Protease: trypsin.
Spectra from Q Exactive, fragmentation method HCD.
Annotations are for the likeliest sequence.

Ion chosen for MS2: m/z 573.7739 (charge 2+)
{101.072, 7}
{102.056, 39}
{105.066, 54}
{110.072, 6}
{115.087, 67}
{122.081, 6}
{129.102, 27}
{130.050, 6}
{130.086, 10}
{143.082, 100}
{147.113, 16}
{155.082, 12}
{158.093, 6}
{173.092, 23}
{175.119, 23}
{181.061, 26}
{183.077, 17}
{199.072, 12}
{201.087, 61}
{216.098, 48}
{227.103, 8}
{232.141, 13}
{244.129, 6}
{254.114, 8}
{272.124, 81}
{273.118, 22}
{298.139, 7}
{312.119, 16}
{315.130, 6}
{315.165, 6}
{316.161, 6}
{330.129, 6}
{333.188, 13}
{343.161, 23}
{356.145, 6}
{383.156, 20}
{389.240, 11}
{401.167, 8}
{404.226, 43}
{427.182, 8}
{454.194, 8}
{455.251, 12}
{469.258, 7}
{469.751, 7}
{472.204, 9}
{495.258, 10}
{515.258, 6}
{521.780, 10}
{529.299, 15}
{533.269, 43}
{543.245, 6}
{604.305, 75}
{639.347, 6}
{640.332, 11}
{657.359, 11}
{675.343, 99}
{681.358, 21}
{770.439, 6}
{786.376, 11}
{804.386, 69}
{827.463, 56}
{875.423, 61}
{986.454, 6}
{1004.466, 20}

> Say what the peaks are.
102.06 [immonium E], 115.09 [a2], 143.08 [b2], 155.08 [internal AT-H2O], 158.09 [y1-NH3], 173.09 [internal AT], 175.12 [y1], 183.08 [internal AE-H2O], 201.09 [internal AE], 232.14 [y2], 244.13 [a3], 254.11 [b3-H2O], 272.12 [b3], 312.12 [internal EAE-H2O], 315.17 [a4], 316.16 [y3-NH3], 330.13 [internal EAE], 333.19 [y3], 343.16 [b4], 401.17 [internal AEAE], 404.23 [y4], 454.19 [b5-H2O], 472.20 [b5], 515.26 [y5-H2O], 533.27 [y5], 543.25 [b6], 604.31 [y6], 675.34 [y7], 786.38 [y8-H2O], 804.39 [y8], 875.42 [y9], 986.45 [y10-H2O], 1004.47 [y10]

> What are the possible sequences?
AAEAEAAEATGR (almost certain)

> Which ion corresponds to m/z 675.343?
The peak at m/z 675.343 is the ion y7, which here means the last 7 residues (AAEATGR), charge 1+.

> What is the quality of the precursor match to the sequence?
The theoretical value, m/z 573.7729, yields a relative error of +1.7 ppm.

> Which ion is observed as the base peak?
What appears at m/z 143.082 is b2, namely the first 2 residues (AA), charge 1+.

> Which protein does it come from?
Uncharacterized protein (BOX15_Mlig010720g2, A0A267EM05), residues 645 to 656; number of other genes with the same peptide: 3.